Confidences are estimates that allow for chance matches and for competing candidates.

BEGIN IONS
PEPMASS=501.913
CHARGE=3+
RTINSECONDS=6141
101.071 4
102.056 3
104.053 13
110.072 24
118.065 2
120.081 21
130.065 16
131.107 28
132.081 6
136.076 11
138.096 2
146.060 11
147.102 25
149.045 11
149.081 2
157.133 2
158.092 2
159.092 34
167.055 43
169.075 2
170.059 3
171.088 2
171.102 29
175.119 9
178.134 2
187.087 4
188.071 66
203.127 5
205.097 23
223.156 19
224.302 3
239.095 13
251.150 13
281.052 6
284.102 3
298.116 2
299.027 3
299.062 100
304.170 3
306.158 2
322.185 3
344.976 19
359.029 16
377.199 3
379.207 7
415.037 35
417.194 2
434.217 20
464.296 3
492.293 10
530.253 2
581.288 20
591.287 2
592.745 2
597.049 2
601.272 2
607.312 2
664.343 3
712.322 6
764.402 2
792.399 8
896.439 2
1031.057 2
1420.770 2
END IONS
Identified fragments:
y1 +R 175.119
y2 +M 306.158
y3 +A 377.199
y4 +G 434.217
y5 +F 581.288
y6 +M 712.322
b2 +HI 251.150
b3 +A 322.185
b4 +G 379.207
b5 +L 492.293
b6 +N[Deamidated] 607.312
b7 +G 664.343
b8 +Q 792.399
y1-NH3 158.092
y4-NH3 417.194
a2 223.156
a5 464.296
a8 764.402
Q immonium 101.071
M immonium 104.053
H immonium 110.072
F immonium 120.081
Proposed peptides:
#1 HIAGLN[Deamidated]GQMFGAMR (99%)
PTMs: deamidation on N6
Calculated monoisotopic mass: 1502.7122 Da
Explained intensity: 26%
Bond coverage: 12 of 13
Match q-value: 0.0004
Protein: Uncharacterized protein (CHLRE_17g728650v5, A0A2K3CQT7)
Position in protein: 7-20
Residues whose order the peaks leave open: H1-I2

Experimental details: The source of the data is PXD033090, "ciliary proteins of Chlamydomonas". The biological source of the sample is Chlamydomonas reinhardtii. The study asks how different transition zone proteins control the protein composition of cilia in Chlamydomonas reinhardtii. Cilia were isolated from wild type and three transition zone mutants (tctn1, cep290, nphp4) and profiled by label-free proteomics. Experimental condition: strain: 21gr (CC-1690, mt+); genotype: wild type; material: cilia. Proteins were digested with trypsin. The instrument in this experiment was Q Exactive HF; ions were fragmented by HCD.